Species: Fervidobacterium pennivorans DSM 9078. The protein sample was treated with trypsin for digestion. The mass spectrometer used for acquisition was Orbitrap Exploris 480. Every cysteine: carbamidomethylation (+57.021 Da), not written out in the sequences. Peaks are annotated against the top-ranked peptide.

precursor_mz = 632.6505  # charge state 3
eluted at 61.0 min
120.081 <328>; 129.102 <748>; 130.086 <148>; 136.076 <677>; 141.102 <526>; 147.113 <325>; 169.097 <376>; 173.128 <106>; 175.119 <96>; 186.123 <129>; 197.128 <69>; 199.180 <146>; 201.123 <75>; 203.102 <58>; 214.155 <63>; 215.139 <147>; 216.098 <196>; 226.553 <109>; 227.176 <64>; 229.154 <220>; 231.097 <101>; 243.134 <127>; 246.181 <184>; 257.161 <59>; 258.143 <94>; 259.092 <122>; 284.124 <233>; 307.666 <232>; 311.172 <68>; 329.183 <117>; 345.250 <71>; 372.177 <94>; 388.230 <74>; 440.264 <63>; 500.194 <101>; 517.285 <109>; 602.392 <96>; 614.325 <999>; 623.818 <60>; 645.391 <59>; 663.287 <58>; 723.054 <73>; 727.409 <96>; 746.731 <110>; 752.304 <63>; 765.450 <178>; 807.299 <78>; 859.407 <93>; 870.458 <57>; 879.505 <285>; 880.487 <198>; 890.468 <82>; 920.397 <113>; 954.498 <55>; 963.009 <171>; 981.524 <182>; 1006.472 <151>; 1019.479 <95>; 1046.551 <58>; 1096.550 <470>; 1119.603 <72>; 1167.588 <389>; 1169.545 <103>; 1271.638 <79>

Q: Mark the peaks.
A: 175.119 (y1 +R), 388.230 (y3 +NV), 614.325 (y5 +PE), 307.666 (y5 2+), 727.409 (y6 +I), 890.468 (y7 +Y), 231.097 (b2 +TE), 859.407 (b7), 1006.472 (b8 +F), 1169.545 (b9 +Y), 257.161 (y2-NH3), 203.102 (a2), 120.081 (imm F), 136.076 (imm Y)

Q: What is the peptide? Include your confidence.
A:
1. TEIKEEEFYIPENVR: very high

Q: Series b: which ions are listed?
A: b2, b7, b8 and b9.

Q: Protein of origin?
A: Flavin-dependent thymidylate synthase (thyX, H9UE68), residues 110 to 124.

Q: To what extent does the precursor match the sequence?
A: Error in ppm: -0.8 (calculated m/z 632.6510).

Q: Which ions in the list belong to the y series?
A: y1, y3, y5, y6 and y7.